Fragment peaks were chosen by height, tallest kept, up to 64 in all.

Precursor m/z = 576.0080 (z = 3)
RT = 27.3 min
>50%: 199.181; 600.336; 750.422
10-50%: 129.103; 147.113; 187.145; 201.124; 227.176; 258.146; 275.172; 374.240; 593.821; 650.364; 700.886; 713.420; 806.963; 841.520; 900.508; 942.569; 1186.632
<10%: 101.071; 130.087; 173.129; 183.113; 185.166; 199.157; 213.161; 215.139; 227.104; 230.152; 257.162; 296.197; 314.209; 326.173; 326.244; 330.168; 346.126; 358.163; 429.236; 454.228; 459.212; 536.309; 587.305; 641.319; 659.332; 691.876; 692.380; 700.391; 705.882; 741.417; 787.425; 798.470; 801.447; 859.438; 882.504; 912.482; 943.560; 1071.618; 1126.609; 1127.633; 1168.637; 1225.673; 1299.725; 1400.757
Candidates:
* IIVTIDETKIPEVQK | 0.99
Mods: none
Precursor error: +5.7 ppm
Bonds covered: 13 of 14
Species: Methanococcus maripaludis
Precursor neutral mass: 1725.002 Da
Residues whose order the peaks leave open: P11-E12
Fragment ions: 101.071 -> immonium Q; 129.103 -> y1-H2O; 130.087 -> y1-NH3; 147.113 -> y1; 173.129 -> int(VT-CO); 183.113 -> int(VT-H2O); 185.166 -> int(IV-CO); 187.145 -> int(TI-CO); 199.181 -> a2; 201.124 -> int(VT); 213.161 -> int(IV); 215.139 -> int(TI); 227.104 -> int(PE); 227.176 -> b2; 230.152 -> int(TK); 257.162 -> y2-H2O; 258.146 -> y2-NH3; 275.172 -> y2; 296.197 -> int(IVT-H2O); 314.209 -> int(IVT); 326.173 -> int(PEV); 326.244 -> b3; 330.168 -> int(TID); 346.126 -> int(DET); 358.163 -> int(IDE); 374.240 -> y3; 429.236 -> int(VTID); 454.228 -> int(PEVQ); 459.212 -> int(TIDE); 536.309 -> y9²⁺; 593.821 -> y10²⁺; 600.336 -> y5; 650.364 -> y11²⁺; 691.876 -> y12-H2O²⁺; 692.380 -> y12-NH3²⁺; 700.886 -> y12²⁺; 713.420 -> y6; 741.417 -> y13-H2O²⁺; 750.422 -> y13²⁺; 806.963 -> y14²⁺; 841.520 -> y7; 942.569 -> y8; 1186.632 -> y10; 1299.725 -> y11; 1400.757 -> y12

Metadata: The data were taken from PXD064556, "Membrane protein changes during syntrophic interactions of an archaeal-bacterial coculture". Species in the dataset: Nitratidesulfovibrio vulgaris str. Hildenborough and Methanococcus maripaludis S2. Recorded for this sample: treatment: monoculture; material: whole cells; medium: CCMA medium, anaerobic, 37 °C; time: stationary phase. Proteolysis: trypsin. The instrument was Orbitrap Exploris 480, and the fragmentation method was HCD.